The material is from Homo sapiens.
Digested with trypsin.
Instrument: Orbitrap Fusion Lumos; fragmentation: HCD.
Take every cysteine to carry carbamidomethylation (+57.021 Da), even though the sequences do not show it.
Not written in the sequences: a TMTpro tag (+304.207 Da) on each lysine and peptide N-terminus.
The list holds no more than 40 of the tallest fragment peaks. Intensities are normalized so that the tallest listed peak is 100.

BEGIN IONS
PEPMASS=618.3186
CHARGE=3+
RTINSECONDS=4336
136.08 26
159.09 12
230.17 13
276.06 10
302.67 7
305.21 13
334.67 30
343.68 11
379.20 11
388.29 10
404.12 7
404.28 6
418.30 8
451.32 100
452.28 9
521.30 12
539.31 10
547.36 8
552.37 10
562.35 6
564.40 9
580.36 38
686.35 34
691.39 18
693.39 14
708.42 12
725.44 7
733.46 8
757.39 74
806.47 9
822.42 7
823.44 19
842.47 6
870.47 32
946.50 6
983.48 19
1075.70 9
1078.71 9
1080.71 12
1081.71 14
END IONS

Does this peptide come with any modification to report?
Yes, it bears oxidation on M3.

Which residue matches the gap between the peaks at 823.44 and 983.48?
Observed 160.04, residue mass 160.03, matched to cysteine (C) with carbamidomethylation.

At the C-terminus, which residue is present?
Residue: lysine (K).

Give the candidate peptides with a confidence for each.
1) FSM[Oxidation]ALCDQEK, secure

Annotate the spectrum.
| m/z | ion |
|---|---|
| 276.06 | int(CD) |
| 305.21 | intact tag |
| 404.12 | int(CDQ) |
| 451.32 | y1 |
| 452.28 | b1 |
| 521.30 | b2-H2O |
| 539.31 | b2 |
| 562.35 | y2-H2O |
| 580.36 | y2 |
| 686.35 | b3 |
| 691.39 | y3-NH3 |
| 693.39 | b4-CH4SO |
| 708.42 | y3 |
| 757.39 | b4 |
| 806.47 | b5-CH4SO |
| 823.44 | y4 |
| 842.47 | a5 |
| 870.47 | b5 |
| 983.48 | y5 |

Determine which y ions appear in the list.
y1, y2, y3, y4 and y5.